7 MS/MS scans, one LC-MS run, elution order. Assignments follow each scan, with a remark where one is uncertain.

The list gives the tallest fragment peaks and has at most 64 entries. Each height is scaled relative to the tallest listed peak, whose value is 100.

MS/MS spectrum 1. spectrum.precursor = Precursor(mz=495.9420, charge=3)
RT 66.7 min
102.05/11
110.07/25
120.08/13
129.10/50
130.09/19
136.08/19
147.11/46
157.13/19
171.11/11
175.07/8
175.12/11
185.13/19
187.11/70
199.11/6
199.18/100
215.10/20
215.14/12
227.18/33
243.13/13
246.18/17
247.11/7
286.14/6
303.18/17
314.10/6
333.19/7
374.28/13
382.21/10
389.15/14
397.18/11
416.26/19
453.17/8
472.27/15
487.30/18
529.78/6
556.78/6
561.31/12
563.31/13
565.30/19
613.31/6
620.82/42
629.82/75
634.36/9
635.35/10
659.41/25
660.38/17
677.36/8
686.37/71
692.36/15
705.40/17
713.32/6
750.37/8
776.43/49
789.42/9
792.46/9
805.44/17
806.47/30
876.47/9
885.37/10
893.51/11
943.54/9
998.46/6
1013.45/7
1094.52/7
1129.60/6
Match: ILEADHFGLDKVK with an M+1 precursor
Match confidence: 0.99
Other candidates: n/a
Elemental formula: C68H109N17O20
Peaks accounted for:
y1: 147.11
y2: 246.18
y3: 374.28
y6: 659.41
y7: 806.47
y8: 943.54
y8++: 472.27
y9++: 529.78
y10: 1129.60
y10++: 565.30
y11++: 629.82
y12++: 686.37
b2: 227.18
y1-H2O: 129.10
y1-NH3: 130.09
y11-H2O++: 620.82
y12-H2O++: 677.36
a2: 199.18
internal-GL: 171.11
internal-LE-CO: 215.14
internal-LE: 243.13
internal-GLD: 286.14
internal-EADH: 453.17
imm E: 102.05
imm H: 110.07
imm F: 120.08

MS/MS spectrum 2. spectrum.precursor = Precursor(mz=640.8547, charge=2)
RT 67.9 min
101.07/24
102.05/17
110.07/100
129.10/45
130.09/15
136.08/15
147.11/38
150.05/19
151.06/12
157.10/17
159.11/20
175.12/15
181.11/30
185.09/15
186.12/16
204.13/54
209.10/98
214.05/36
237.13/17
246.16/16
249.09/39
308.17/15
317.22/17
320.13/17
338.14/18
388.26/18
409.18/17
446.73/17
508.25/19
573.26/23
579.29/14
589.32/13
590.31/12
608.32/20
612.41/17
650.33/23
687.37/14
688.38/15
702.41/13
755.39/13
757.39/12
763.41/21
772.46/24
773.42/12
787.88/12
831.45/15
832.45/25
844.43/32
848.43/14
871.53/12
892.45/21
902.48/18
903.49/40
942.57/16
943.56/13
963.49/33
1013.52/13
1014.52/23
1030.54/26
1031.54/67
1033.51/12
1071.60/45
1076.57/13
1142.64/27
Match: HAEAVAALEAIGK with an M+1 precursor
Match confidence: 0.99
Other candidates: n/a
Elemental formula: C56H94N16O18
Peaks accounted for:
y1: 147.11
y2: 204.13
y3: 317.22
y4: 388.26
y8: 772.46
y9: 871.53
y10: 942.57
y11: 1071.60
y12: 1142.64
b2: 209.10
b3: 338.14
b4: 409.18
b5: 508.25
b6: 579.29
b7: 650.33
b8: 763.41
b9: 892.45
b9++: 446.73
b10: 963.49
b11: 1076.57
y1-H2O: 129.10
y1-NH3: 130.09
y2-H2O: 186.12
b3-H2O: 320.13
a2: 181.11
imm E: 102.05
imm H: 110.07

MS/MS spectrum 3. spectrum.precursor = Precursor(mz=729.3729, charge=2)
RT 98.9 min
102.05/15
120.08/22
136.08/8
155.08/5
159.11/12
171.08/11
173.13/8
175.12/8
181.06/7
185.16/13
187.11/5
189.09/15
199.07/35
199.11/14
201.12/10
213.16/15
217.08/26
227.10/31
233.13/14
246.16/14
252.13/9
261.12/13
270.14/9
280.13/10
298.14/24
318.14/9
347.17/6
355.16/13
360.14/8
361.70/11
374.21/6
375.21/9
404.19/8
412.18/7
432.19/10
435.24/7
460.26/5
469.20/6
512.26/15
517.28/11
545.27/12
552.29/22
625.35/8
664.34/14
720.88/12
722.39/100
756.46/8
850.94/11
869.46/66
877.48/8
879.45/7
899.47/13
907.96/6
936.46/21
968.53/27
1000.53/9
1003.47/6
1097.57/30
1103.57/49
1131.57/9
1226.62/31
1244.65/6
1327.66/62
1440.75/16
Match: TVLEDPALAADWR with an M+1 precursor
Match confidence: 0.30
Other candidates: TGPAGGESKDALQAR (0.20)
The fragments do not clearly separate these candidates.
Peaks accounted for (top candidate):
y1: 175.12
y8: 899.47
b2: 201.12
a2: 173.13
imm E: 102.05

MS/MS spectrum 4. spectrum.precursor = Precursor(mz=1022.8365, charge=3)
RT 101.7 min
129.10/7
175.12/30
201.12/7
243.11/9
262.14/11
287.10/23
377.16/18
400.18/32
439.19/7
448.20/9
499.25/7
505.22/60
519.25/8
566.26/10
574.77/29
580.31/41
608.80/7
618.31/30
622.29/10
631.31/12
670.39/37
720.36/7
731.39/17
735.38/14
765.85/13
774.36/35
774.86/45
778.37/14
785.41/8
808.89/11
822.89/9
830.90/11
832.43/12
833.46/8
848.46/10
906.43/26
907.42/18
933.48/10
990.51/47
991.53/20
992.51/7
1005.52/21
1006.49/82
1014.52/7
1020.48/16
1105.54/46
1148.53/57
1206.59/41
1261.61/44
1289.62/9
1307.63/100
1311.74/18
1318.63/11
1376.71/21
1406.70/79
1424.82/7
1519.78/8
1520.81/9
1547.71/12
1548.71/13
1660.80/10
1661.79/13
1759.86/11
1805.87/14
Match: VSDHPELQNQIGNDIVTTDGTTLLGADDK
Match confidence: 0.95
Other candidates: VSEHPELNNQIGNDIVTTDGTTLLGADDK (0.05)
The fragments do not clearly separate these candidates.
Elemental formula: C128H208N36O51
Peaks accounted for (top candidate):
y2: 262.14
y3: 377.16
y4: 448.20
y5: 505.22
y6: 618.31
y7: 731.39
y8: 832.43
y9: 933.48
y10: 990.51
y11: 1105.54
y12: 1206.59
y13: 1307.63
y14: 1406.70
y15: 1519.78
y18: 1805.87
b4: 439.19
b7: 778.37
b8: 906.43
b9: 1020.48
b10: 1148.53
b10++: 574.77
b11: 1261.61
b11++: 631.31
b12: 1318.63
b14: 1547.71
b14++: 774.36
b15: 1660.80
b15++: 830.90
b16: 1759.86
y1-H2O: 129.10
y13-H2O: 1289.62
b10-NH3++: 566.26
b14-NH3++: 765.85
internal-VT: 201.12
internal-QN: 243.11
internal-GND: 287.10
internal-IGND: 400.18
b14++ 13C: 774.86
b14 13C: 1548.71

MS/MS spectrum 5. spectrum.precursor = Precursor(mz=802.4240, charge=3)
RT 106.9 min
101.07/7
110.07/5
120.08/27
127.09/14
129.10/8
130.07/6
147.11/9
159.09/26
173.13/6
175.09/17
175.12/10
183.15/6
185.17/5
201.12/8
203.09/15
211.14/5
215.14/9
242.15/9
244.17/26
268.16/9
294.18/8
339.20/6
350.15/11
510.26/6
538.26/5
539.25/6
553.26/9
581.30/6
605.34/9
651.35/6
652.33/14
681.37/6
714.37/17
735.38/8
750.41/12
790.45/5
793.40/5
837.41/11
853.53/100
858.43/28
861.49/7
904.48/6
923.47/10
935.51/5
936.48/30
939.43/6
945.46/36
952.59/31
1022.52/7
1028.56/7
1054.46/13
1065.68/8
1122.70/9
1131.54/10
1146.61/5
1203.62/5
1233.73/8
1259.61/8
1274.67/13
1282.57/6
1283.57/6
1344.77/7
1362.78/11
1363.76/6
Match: VIHLGADEVPLGAWSGSPEALER with an M+2 precursor
Match confidence: 0.85
Other candidates: n/a
Elemental formula: C107H167N29O34
Peaks accounted for:
y1: 175.12
y6: 714.37
y8: 858.43
y9: 945.46
y10: 1131.54
y12: 1259.61
y14++: 735.38
a2: 185.17
internal-LGA: 242.15
internal-PLG: 268.16
internal-PLGA: 339.20
imm H: 110.07
imm W: 159.09

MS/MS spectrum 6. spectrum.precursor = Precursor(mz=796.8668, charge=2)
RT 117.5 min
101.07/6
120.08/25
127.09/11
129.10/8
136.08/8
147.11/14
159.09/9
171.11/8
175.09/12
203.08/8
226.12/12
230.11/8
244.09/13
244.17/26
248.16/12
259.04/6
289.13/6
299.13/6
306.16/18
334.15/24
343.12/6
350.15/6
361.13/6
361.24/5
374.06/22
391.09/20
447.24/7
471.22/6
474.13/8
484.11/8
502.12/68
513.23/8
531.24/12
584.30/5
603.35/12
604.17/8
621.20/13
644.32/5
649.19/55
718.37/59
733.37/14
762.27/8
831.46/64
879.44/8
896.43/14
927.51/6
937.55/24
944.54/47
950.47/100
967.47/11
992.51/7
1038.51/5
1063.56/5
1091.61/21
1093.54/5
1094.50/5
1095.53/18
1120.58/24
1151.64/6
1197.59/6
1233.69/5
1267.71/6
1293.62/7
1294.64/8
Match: C[+39.9949]DDQFLIDNQITK
Match confidence: 0.75
Other candidates: n/a
Peaks accounted for:
y1: 147.11
y2: 248.16
y3: 361.24
y5: 603.35
y6: 718.37
y7: 831.46
y8: 944.54
y9: 1091.61
b2: 259.04
b3: 374.06
b4: 502.12
b5: 649.19
b6: 762.27
y1-H2O: 129.10
y8-NH3: 927.51
b4-H2O: 484.11
a4: 474.13
a5: 621.20
internal-DQ: 244.09
internal-IDNQ: 471.22
imm Q: 101.07
imm F: 120.08

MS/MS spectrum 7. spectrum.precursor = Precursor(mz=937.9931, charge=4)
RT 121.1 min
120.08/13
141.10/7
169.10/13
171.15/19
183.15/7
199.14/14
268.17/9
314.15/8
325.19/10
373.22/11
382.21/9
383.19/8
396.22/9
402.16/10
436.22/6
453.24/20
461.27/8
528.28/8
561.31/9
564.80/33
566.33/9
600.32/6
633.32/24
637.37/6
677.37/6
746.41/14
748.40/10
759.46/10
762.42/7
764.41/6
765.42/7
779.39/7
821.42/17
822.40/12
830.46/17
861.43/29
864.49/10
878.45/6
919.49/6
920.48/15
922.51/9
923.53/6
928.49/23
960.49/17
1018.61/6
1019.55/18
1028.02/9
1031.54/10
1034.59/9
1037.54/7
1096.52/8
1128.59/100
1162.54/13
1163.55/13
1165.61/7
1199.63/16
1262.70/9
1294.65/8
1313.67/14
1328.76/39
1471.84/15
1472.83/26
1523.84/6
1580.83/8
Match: VVPAHALAYDQESGFGLVQALGPLNAPAVDLGDAATAK with an M+2 precursor
Match confidence: 0.85
Other candidates: n/a
Elemental formula: C168H264N44O53
Peaks accounted for:
y5: 461.27
y7: 633.32
y8: 746.41
y9: 861.43
y10: 960.49
y11: 1031.54
y12: 1128.59
y12++: 564.80
y13: 1199.63
y13++: 600.32
y14: 1313.67
y16++: 762.42
y17: 1580.83
b2: 199.14
b8: 759.46
b9: 922.51
b10: 1037.54
b11: 1165.61
b12: 1294.65
b17++: 878.45
b10-H2O: 1019.55
a2: 171.15
internal-PA-CO: 141.10
internal-PA: 169.10
internal-VPA: 268.17
internal-PLN: 325.19
internal-GPLN: 382.21
internal-PAVD: 383.19
internal-PLNA: 396.22
internal-QESG: 402.16
imm F: 120.08

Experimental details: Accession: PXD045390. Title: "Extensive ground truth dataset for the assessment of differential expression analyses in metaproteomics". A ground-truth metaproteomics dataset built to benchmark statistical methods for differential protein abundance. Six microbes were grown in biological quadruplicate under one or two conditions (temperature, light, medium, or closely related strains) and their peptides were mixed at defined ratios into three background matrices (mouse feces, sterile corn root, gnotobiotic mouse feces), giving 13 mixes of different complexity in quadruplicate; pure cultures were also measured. Digestion protease: trypsin. How were the spectra acquired? On Orbitrap Exploris 480, using HCD.